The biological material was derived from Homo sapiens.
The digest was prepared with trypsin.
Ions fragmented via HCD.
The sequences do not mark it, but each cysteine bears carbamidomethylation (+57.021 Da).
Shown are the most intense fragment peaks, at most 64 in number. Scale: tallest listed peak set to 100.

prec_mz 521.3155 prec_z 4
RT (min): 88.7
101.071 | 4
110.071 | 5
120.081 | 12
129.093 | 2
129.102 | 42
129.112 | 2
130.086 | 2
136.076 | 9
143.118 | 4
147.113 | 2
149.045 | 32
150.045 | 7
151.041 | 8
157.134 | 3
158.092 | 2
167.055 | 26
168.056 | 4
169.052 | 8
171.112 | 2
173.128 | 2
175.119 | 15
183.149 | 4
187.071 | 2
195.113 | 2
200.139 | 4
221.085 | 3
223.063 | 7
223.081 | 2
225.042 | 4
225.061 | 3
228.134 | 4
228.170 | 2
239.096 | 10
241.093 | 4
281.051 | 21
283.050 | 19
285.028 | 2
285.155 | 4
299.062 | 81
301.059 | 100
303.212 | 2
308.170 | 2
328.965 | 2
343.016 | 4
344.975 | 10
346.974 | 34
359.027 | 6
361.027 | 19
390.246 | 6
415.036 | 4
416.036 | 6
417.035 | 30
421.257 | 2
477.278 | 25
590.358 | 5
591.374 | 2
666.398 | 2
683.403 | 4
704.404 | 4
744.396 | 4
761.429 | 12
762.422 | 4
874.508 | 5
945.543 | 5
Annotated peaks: 175.12: y1, 303.21: y2, 390.25: y3, 477.28: y4, 590.36: y5, 704.40: y6, 761.43: y7, 874.51: y8, 945.54: y9, 228.17: b2, 683.40: b7, 158.09: y1-17, 744.40: y7-17, 101.07: imm. Q, 129.11: imm. R
Ranked matches:
1. KVADGLVKVQVALGNISSKR (highly likely)
Formula: C91H164N28O27
Calculated monoisotopic mass: 2081.2321 Da
Explained intensity: 14%
From protein: Dynactin subunit 3 (DCTN3, O75935)